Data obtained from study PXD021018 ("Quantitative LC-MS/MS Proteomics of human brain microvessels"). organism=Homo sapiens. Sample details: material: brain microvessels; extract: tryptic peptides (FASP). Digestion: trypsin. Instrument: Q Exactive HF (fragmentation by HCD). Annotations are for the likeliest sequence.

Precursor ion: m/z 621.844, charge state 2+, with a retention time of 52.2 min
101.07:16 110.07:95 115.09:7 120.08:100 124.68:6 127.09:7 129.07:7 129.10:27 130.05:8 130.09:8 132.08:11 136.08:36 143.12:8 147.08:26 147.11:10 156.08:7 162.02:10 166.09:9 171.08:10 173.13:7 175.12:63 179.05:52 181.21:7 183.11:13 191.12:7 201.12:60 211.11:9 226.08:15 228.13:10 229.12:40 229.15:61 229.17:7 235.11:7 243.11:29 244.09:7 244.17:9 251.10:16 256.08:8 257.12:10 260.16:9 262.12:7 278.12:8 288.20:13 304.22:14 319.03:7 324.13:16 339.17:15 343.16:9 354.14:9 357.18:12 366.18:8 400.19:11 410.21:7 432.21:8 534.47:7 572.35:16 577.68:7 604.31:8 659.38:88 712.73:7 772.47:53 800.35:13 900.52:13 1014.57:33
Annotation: y1 +R at 175.12, y2 +L at 288.20, y5 +GNL at 572.35, y6 +S at 659.38, y7 +L at 772.47, y8 +Q at 900.52, y9 +N at 1014.57, b2 +VE at 229.12, b3 +N at 343.16, b2-H2O at 211.11, a2 at 201.12, immonium Q at 101.07
Rank 1: VENQLSGNLLR, high, 99%
Modifications: none
Formula: C52H91N17O18
Intensity explained: 33%
Cleavages seen: 7 of 10
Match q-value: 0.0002
Taxon: Homo sapiens
Specificity: one end was not made by the enzyme
Stretches of unproven order: V1-E2, G7-L9